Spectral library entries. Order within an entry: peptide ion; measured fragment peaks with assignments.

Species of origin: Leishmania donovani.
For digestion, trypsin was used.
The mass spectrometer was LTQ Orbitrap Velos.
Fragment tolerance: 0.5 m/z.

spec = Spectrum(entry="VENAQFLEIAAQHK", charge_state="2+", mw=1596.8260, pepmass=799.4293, mz_array=[1056.6,909.6,554.4,667.5,1184.7,483.4,1044.7,425.3,689.4,1167.7,412.3,573.3,914.5,1038.6,896.5,429.3,1115.6,545.4,1098.6,622.4,266.2,655.4,1314.8,536.3,931.5,469.3,1149.8,414.2,813.5,583.8,343.2,768.4,314.3,673.5,297.1,431.3,1027.6,686.4,1024.7,756.4,1220.7,972.5,1559.7,267.1,588.5,1241.5,1152.6,394.3,815.4,814.0,475.2,761.4,339.2,490.4,312.1,711.5,525.3,1497.7,327.2,542.3,1398.8,923.6,340.2,444.1,649.5,772.4,486.4,422.5,242.6,1450.8,1110.6,672.4,679.5,587.3,395.2,496.6,747.5,1170.6,284.2,1019.5,582.5,1039.8,279.3,605.4,669.3,326.2,632.2,706.5,399.3,572.4,750.4,1365.7,510.3,905.5,521.4,1181.7,970.4,303.1,465.3,1013.5], intensity_array=[100,83,43,36,29,20,19,18,18,17,16,15,15,14,14,13,13,13,13,12,12,12,12,10,10,10,10,10,9,9,9,9,9,9,9,9,9,9,8,8,8,8,8,8,8,8,8,8,8,7,7,7,7,7,7,7,7,7,7,7,7,6,6,6,6,6,6,6,6,6,6,6,6,6,5,5,5,5,5,5,5,5,5,5,5,5,5,5,5,5,5,5,5,5,5,5,4,4,4,4], assignment=["y9","y8","y5","y6","y10","y4","b9","","b6","y10-NH3","y3","","b8-NH3","y9-H2O","","","b10","","b10-NH3","","y2-H2O","","b12","y5-H2O","b8","","","b4","","","b3","","","","","","b9-NH3","","","","","","","","","","","y3-H2O","","","","","","","","","b5-NH3","","","b5","","","","","y6-H2O","","","","","","","b6-NH3","","","","","","","y2","","","y9-H2O+i","","","","b3-NH3","","","","","","","","","","","","","y4-H2O",""])
Posterior probability: 99%